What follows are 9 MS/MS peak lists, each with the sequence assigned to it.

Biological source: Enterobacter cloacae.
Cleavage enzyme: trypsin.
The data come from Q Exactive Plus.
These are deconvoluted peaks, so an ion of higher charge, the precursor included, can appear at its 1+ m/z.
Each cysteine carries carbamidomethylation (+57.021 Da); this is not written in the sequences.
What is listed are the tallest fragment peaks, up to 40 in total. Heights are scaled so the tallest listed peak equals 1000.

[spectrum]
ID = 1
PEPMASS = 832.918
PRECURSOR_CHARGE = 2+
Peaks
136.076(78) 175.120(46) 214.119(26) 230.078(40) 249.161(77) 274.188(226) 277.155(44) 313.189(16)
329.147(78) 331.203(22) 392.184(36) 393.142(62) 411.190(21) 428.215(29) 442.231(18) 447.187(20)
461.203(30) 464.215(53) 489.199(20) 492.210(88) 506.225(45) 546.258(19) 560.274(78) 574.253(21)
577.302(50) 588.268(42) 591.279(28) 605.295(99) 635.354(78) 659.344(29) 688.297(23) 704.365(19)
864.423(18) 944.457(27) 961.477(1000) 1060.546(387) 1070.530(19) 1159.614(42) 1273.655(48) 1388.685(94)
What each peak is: imm Y 136.076 | y1 175.120 | internal-NV 214.119 | internal-DN 230.078 | a2 249.161 | y2 274.188 | b2 277.155 | internal-NVV 313.189 | internal-DNV 329.147 | b3 392.184 | internal-YDN 393.142 | internal-DNVV 428.215 | b4-NH3 489.199 | internal-YDNV 492.210 | b4 506.225 | a5 577.302 | b5-NH3 588.268 | b5 605.295 | y5 635.354 | internal-PNDVFD 688.297 | b6 704.365 | y7 864.423 | y8-NH3 944.457 | y8 961.477 | y9 1060.546 | y10 1159.614 | y11 1273.655 | y12 1388.685
Best hit: IYDNVVPNDVFDVR - firm
Mods: none | Backbone bonds with an ion: 9 of 13 | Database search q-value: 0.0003 | From protein: Maltoporin (lamB, A0A2J7LM08) | Position in protein: 190-203 | Taxon: Enterobacter cloacae | Observed mass: 1663.821 Da

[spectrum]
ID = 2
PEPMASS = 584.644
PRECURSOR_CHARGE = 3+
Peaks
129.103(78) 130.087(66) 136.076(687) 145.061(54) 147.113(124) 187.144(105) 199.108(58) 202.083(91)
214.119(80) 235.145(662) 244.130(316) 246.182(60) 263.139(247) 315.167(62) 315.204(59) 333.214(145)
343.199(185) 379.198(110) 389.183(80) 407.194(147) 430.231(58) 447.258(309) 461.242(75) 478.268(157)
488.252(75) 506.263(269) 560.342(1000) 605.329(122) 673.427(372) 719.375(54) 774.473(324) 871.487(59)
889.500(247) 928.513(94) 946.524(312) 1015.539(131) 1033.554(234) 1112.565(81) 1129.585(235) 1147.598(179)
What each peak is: y1-H2O 129.103 | y1-NH3 130.087 | imm Y 136.076 | internal-SG 145.061 | y1 147.113 | internal-NS 202.083 | internal-VN 214.119 | a2 235.145 | internal-SGV 244.130 | y2 246.182 | b2 263.139 | internal-LNS 315.167 | y3-H2O 315.204 | y3 333.214 | internal-SGVV 343.199 | a4 379.198 | b4-H2O 389.183 | b4 407.194 | y4-NH3 430.231 | y4 447.258 | a5 478.268 | b5-H2O 488.252 | b5 506.263 | y5 560.342 | b6 605.329 | y6 673.427 | b7 719.375 | y7 774.473 | y8-H2O 871.487 | y8 889.500 | y9-H2O 928.513 | y9 946.524 | y10-H2O 1015.539 | y10 1033.554 | y11-H2O 1129.585 | y11 1147.598
Best hit: VYSGVVNSGDTILNSVK - firm
Mods: none | Backbone bonds with an ion: 14 of 16 | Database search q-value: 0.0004 | Observed mass: 1750.910 Da

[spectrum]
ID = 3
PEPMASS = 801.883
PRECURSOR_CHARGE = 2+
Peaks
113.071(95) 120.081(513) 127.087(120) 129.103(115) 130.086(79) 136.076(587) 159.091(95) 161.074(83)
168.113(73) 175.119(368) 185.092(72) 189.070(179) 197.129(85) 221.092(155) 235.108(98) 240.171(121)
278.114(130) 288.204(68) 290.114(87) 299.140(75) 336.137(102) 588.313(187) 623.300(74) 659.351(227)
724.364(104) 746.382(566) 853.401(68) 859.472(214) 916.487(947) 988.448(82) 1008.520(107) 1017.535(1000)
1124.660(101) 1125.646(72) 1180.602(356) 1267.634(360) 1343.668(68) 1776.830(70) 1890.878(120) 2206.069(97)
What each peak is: imm F 120.081 | imm Y 136.076 | a2 161.074 | y1 175.119 | b2 189.070 | internal-FS 235.108 | b3 336.137 | y5 588.313 | y6 659.351 | y7 746.382 | y8 859.472 | y9 916.487 | y10 1017.535 | y11 1180.602 | y12 1267.634
Best hit: GMFSYTGLSAAQVDR - firm
Mods: none | Backbone bonds with an ion: 10 of 14 | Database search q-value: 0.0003 | Observed mass: 1601.751 Da

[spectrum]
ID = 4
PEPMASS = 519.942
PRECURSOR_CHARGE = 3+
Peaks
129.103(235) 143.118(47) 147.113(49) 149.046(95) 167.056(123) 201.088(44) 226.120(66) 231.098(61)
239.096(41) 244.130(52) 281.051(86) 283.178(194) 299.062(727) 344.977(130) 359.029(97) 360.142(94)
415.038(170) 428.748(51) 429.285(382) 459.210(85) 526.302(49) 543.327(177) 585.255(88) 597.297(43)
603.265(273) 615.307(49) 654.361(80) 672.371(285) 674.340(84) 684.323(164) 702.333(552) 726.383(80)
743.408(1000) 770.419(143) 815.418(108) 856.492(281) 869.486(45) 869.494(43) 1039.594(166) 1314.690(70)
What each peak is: y1-H2O 129.103 | y1 147.113 | internal-AE 201.088 | b2-H2O 226.120 | internal-TE 231.098 | b2 244.130 | internal-PGK 283.178 | internal-TEE 360.142 | y8++ 428.748 | y4 429.285 | internal-TEEV 459.210 | y5-NH3 526.302 | y5 543.327 | b5-H2O 585.255 | b5 603.265 | y6-H2O 654.361 | y6 672.371 | a6 674.340 | b6-H2O 684.323 | b6 702.333 | y7-NH3 726.383 | y7 743.408 | b7 815.418 | y8 856.492 | y12 1314.690
Best hit: DKTEEVIAENPGKK - firm
Mods: none | Backbone bonds with an ion: 8 of 13 | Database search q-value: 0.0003 | Observed mass: 1556.804 Da

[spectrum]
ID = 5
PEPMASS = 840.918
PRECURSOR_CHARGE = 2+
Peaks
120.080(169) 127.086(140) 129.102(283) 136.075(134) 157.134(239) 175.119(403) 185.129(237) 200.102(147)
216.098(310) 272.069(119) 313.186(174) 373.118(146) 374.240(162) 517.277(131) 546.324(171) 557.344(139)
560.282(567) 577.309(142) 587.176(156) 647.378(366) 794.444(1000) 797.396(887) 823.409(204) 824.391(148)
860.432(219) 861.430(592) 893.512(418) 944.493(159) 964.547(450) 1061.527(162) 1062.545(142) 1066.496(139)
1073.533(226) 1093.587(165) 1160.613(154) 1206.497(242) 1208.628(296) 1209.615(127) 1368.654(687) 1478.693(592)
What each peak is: imm F 120.080 | y1-H2O 129.102 | a2 157.134 | b2 185.129 | internal-AQ 200.102 | b3 313.186 | y3 374.240 | y5 546.324 | y6 647.378 | y7 794.444 | y8 893.512 | y9 964.547 | y10 1093.587 | y11 1208.628 | y12 1368.654 | y13-H2O 1478.693
Best hit: LAQCDEAVFTTANLK - firm
Mods: only the fixed ones | Backbone bonds with an ion: 10 of 14 | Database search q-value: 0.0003 | Observed mass: 1679.821 Da

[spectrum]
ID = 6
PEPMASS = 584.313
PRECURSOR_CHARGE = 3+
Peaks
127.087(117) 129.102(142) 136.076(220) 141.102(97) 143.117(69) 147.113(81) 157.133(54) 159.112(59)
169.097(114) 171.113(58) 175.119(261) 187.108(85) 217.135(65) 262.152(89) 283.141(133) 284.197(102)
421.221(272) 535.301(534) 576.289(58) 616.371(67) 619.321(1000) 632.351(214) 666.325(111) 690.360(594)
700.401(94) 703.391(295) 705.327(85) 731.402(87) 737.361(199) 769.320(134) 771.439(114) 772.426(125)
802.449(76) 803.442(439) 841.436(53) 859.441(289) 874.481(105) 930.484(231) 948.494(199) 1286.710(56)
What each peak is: internal-PA-CO 141.102 | internal-PA 169.097 | y1 175.119 | b6 535.301 | y5 619.321 | b7 632.351 | y6 690.360 | b8 703.391 | y7 803.442 | b10-H2O 859.441 | y8 874.481 | b11-H2O 930.484 | b11 948.494
Best hit: VHGGALPASSAIAPFAER - good
Mods: none | Backbone bonds with an ion: 8 of 17 | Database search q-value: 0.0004 | Observed mass: 1749.917 Da

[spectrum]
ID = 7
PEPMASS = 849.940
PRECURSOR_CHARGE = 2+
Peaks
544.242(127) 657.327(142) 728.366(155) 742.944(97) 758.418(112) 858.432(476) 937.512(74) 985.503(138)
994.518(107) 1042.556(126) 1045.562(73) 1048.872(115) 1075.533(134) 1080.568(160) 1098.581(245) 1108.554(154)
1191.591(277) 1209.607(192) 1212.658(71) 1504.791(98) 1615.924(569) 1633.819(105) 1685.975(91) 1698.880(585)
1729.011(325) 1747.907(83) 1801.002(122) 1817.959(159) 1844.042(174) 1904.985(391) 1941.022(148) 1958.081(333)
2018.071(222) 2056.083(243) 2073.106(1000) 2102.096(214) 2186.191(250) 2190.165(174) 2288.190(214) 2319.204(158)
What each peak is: b5 544.242 | b6 657.327 | b7 728.366 | y7 858.432 | y9 1042.556 | y11 1212.658 | parent 1698.880
Best hit: (pyro)-QFIDGLALPEEEKAR - good
Mods: cyclisation to pyroglutamate on the N-terminus | Backbone bonds with an ion: 5 of 14 | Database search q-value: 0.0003 | From protein: Adenylosuccinate lyase (purB, A0A7H8UI57) | Position in protein: 421-435 | Taxon: Enterobacter cloacae | Observed mass: 1697.865 Da

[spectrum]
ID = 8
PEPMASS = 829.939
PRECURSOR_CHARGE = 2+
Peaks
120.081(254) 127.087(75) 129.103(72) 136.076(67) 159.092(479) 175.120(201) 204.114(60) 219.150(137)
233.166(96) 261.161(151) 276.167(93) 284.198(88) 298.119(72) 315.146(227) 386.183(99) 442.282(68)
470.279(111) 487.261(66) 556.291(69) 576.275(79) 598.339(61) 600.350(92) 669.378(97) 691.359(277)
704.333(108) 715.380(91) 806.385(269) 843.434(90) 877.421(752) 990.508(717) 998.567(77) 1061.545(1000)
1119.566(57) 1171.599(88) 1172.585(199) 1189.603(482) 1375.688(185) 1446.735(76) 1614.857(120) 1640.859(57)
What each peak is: imm W 159.092 | y1 175.120 | b3 284.198 | internal-WQ 315.146 | internal-WQA 386.183 | y4-H2O 442.282 | b4 470.279 | b5 598.339 | b6 669.378 | y6 691.359 | y7 806.385 | y8 877.421 | y9 990.508 | y10 1061.545 | y11-H2O 1171.599 | y11-NH3 1172.585 | y11 1189.603 | y12 1375.688
Best hit: IGIWQAIADCATAIR - firm
Mods: only the fixed ones | Backbone bonds with an ion: 8 of 14 | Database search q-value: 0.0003 | From protein: 2-octaprenyl-6-methoxyphenyl hydroxylase (ubiH, A0A7H8UD48) | Position in protein: 63-77 | Taxon: Enterobacter cloacae | Observed mass: 1657.863 Da

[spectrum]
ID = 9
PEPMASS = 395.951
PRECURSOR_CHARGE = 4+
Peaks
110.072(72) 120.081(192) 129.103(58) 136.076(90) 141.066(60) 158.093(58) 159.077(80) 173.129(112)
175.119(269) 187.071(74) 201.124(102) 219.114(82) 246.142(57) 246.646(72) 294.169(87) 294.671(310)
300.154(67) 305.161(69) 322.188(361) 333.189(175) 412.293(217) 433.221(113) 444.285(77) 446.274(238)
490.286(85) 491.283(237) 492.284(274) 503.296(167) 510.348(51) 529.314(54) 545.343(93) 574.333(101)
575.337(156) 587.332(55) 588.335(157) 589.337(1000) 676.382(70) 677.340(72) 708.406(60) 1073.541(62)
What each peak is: imm H 110.072 | imm F 120.081 | y1-NH3 158.093 | a2 159.077 | y1 175.119 | b2 187.071 | b3 300.154 | y2-NH3 305.161 | y2 322.188 | y3-H2O 433.221 | b10 1073.541
Best hit: GELLHHTLGDGEFR - good
Mods: none | Backbone bonds with an ion: 5 of 13 | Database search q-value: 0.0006 | Observed mass: 1579.775 Da